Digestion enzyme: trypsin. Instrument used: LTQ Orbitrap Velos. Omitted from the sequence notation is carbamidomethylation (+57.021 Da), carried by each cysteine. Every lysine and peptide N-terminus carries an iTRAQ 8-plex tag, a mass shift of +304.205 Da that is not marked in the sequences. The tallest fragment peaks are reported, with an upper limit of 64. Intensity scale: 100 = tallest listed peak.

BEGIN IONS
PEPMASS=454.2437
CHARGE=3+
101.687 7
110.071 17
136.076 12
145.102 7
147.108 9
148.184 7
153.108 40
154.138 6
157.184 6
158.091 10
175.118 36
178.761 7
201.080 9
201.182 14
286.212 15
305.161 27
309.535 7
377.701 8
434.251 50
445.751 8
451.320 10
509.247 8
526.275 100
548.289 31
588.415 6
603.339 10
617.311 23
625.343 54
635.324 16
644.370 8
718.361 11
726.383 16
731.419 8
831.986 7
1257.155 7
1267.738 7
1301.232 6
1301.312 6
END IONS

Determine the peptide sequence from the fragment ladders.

The precursor is at m/z 454.2437, its charge is 3+, and its neutral mass is 1359.709 Da.

y ladder (C-terminus first), start = water + proton (19.018):
y1 175.118: +156.100 = R
y 526.275: +351.157 = a stretch of undetermined residues
y 625.343: +99.068 = V
y 726.383: +101.040 = T
From the final y ion to the whole peptide (MH+): 634.33 = a stretch of undetermined residues

The b series is read from the N-terminus and starts from a proton (1.007):
b1 434.251: +433.244 = E with the terminal +304.21
b2 548.289: +114.038 = N
b3 635.324: +87.035 = S

From these steps alone: ENSTV(351.157 Da)R.

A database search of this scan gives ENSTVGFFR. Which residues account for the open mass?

GFF weighs 351.158, for the gap of 351.157.
Calculated mass 1359.709 Da; observed 1359.709 Da.

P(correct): 0.99
Assigned peaks: {"158.09": "y1-NH3", "175.12": "y1", "305.16": "y2-NH3", "434.25": "b1", "509.25": "y4-NH3", "526.28": "y4", "548.29": "b2", "617.31": "b3-H2O", "625.34": "y5", "635.32": "b3", "718.36": "b4-H2O", "726.38": "y6"}